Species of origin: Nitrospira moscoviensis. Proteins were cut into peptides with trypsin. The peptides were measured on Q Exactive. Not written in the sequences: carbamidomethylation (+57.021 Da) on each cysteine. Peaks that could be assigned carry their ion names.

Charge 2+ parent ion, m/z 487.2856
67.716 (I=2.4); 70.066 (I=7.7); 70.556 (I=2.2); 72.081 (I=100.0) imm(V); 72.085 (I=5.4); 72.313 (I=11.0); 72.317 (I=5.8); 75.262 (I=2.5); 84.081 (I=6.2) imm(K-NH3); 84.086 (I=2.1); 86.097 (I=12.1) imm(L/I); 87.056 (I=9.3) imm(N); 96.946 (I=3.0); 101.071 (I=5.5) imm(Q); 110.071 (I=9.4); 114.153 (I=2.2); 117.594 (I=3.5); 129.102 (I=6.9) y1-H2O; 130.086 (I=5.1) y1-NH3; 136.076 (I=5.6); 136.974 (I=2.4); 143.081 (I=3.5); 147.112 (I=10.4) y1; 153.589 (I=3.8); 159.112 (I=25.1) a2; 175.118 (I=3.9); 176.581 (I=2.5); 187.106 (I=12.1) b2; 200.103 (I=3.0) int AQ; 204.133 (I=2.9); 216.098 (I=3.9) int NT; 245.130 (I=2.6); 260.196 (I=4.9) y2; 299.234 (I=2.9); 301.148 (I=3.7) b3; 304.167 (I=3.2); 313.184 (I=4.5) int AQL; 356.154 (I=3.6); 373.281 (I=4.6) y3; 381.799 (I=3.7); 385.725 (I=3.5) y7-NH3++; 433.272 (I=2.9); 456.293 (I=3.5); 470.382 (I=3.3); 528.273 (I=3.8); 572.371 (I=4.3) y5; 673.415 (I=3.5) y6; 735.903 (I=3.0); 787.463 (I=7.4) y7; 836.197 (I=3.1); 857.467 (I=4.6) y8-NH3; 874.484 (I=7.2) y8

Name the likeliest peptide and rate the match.
* VSNTAQLLK, probability 99%

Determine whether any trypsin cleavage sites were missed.
None were missed.